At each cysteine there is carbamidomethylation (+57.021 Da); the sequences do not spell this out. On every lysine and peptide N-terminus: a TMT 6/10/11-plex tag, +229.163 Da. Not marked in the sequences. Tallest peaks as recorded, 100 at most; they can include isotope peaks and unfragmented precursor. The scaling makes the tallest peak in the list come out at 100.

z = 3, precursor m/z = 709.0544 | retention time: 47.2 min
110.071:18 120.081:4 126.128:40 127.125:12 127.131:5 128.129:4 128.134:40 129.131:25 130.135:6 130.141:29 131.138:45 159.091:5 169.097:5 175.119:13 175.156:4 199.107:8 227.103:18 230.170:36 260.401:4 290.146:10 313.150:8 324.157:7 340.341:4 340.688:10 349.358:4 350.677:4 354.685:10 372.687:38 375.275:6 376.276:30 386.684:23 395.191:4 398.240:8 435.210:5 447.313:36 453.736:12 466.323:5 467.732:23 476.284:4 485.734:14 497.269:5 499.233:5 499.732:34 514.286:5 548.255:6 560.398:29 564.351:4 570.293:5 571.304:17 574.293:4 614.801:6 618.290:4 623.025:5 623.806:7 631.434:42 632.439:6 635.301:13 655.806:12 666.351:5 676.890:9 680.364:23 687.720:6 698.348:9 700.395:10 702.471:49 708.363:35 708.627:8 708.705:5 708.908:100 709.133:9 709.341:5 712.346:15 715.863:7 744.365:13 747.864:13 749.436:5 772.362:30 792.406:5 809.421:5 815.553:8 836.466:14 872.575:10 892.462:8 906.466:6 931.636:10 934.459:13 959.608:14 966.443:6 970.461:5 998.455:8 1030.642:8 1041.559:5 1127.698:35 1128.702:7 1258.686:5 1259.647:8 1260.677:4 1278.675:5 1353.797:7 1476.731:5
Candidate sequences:
1. SNM[Oxidation]GHPEPASGLAALAK: very high
Modifications: oxidation on M3; Formula: C86[13C]8H155N23[15N]2O28S; Error: +0.5 ppm; Matched intensity: 63%; Cleavages seen: 13 of 16; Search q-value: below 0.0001; Protein match: Fatty acid synthase (FASN, A0ABI7YDG3); Observed mass: 2124.141 Da; Stretches of unproven order: S1-G4
Fragment matches:
376.276 y1
447.313 y2
560.398 y3
631.434 y4
702.471 y5
815.553 y6
872.575 y7
959.608 y8
1030.642 y9
1127.698 y10
564.351 y10(2+)
1353.797 y12
635.301 b4
772.362 b5
386.684 b5(2+)
435.210 b6(2+)
998.455 b7
499.732 b7(2+)
548.255 b8(2+)
655.806 b11(2+)
712.346 b12(2+)
747.864 b13(2+)
514.286 b3-64
571.304 b4-64
708.363 b5-64
934.459 b7-64
618.290 b10-18(2+)
744.365 a5
970.461 a7
687.720 parent-64(3+)
169.097 int PA
199.107 int PE-28
227.103 int PE
313.150 int PASG
324.157 int PEP
395.191 int PEPA
497.269 int PASGLA
110.071 imm(H)
230.170 intact tag
126.128 reporter
127.125 reporter
127.131 reporter
128.129 reporter
128.134 reporter
129.131 reporter
130.135 reporter
130.141 reporter
131.138 reporter
632.439 y4 iso1
1128.702 y10 iso1

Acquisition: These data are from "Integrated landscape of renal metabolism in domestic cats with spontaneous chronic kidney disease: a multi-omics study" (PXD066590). The biological source of the sample is Felis catus. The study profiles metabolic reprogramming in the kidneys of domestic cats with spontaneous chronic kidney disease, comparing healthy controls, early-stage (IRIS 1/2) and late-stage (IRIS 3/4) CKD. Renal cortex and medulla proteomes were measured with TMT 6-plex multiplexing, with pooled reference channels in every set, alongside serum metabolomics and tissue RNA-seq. Experimental condition: material: kidney medulla. Digested with trypsin. The measurements were made on Orbitrap Fusion Lumos.